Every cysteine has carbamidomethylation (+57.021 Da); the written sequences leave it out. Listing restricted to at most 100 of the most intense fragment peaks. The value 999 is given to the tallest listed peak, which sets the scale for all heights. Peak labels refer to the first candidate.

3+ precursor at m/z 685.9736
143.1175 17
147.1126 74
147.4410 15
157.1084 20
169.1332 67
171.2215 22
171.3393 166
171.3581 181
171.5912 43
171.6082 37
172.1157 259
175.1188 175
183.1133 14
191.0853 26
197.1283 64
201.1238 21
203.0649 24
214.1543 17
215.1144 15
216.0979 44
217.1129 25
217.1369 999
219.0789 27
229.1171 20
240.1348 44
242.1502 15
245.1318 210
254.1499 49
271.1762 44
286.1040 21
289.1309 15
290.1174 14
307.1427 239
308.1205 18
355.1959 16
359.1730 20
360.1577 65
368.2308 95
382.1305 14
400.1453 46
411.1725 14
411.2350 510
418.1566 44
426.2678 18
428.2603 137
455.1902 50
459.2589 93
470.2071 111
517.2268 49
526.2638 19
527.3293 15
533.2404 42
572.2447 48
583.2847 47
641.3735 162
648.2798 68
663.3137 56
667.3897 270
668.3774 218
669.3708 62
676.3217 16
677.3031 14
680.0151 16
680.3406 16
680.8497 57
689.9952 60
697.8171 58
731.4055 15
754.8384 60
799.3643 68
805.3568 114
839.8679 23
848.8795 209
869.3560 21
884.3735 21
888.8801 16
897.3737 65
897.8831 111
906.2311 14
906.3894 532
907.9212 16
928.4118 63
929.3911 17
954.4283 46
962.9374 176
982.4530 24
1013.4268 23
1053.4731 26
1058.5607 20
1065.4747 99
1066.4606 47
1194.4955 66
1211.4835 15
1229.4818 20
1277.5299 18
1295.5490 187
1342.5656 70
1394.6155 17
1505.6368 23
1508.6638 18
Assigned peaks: 147.11 y1; 183.11 internal-VT-H2O; 201.12 internal-VT; 203.06 internal-DS; 216.10 internal-TN; 217.14 a2; 229.12 internal-LD; 245.13 b2; 289.13 y2-H2O; 290.12 y2-NH3; 307.14 y2; 360.16 b3; 418.16 internal-DSTN; 470.21 y3; 533.24 y8++; 583.28 y4; 648.28 y10++; 697.82 y11++; 754.84 y12++; 799.36 y6; 805.36 y13++; 839.87 y14-H2O++; 848.88 y14++; 897.37 y15-H2O++; 897.88 y15-NH3++; 906.39 y15++; 928.41 y7; 954.43 y16-NH3++; 962.94 y16++; 1065.47 y8; 1194.50 y9; 1277.53 y10-H2O; 1295.55 y10; 1394.62 y11; 1508.66 y12
Ranked matches:
* MLDSTNVTEHESELYCK (confidence 99%)
Elemental formula: C85H134N22O33S2
Theoretical neutral mass: 2054.8925 Da
Precursor error: +3.1 ppm
Bonds covered: 15 of 16
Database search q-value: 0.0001
Observed mass: 2054.899 Da

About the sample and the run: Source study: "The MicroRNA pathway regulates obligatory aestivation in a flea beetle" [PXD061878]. The biological material was derived from Psylliodes chrysocephalus. Conditions of this sample: material: whole body, adult females (pool of 4). Peptides were generated by digestion with trypsin. Fragmentation was carried out by HCD, with Q Exactive as the instrument.